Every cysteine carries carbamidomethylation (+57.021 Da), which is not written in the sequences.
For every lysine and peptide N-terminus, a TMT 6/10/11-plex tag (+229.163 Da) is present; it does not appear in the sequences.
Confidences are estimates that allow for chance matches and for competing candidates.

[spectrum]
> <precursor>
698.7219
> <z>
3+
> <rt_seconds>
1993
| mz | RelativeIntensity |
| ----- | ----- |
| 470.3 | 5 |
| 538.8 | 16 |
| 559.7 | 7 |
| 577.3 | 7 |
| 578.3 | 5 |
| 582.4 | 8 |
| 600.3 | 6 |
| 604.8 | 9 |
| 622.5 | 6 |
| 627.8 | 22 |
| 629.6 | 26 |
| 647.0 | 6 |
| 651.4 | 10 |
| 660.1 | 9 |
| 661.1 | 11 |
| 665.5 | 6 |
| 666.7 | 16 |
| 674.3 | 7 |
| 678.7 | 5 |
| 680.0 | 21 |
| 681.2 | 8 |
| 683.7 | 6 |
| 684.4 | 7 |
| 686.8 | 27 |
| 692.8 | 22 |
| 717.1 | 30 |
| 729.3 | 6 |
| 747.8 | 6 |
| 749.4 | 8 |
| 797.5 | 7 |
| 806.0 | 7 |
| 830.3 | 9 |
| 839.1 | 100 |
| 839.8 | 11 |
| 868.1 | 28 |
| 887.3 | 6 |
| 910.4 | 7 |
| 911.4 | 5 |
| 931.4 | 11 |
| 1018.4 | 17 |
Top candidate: RPELLTHSTTEVTQPR
Confidence in the match: almost certain
Alternative assignments: none in contention
PTMs: only the fixed ones
Chemical formula: C87[13C]4H153N26[15N]O29
Intensity explained: 37%
Backbone bonds with an ion: 6 of 15
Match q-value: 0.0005
Source protein: General transcription factor II-I (GTF2I, P78347)
Position in protein: 540-555
Neutral mass: 2093.144 Da
Stretches of unproven order: R1-T6, V12-R16
Labelled peaks: 600.3 [y5], 729.3 [y6], 830.3 [y7], 931.4 [y8], 1018.4 [y9], 470.3 [b6++], 538.8 [b7++], 747.8 [b11++], 839.1 [b13-H2O++], 692.8 [prec-H2O+++]

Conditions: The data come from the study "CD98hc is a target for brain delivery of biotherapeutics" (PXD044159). Species sampled: Homo sapiens. The protease used was trypsin. Measured on Orbitrap Fusion (CID). Fragment m/z values are accurate only to about 0.5.